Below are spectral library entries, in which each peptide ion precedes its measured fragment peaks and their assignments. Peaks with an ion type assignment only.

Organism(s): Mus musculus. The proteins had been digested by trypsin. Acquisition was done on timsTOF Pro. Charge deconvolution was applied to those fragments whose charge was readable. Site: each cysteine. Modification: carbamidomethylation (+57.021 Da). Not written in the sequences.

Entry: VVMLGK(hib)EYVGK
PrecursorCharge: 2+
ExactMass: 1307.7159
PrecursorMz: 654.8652
mz: [330.185, 443.271, 466.265, 595.307, 605.334, 714.425, 809.439, 843.472, 866.467, 979.548, 1105.617, 1110.586]
int: [56, 95, 256, 67, 120, 56, 56, 61, 999, 584, 89, 412]
ann: ["b3", "b4", "y4", "y5", "y10++", "b6", "y6", "b7", "y7", "y8", "b9", "y9"]
Est. probability: 0.90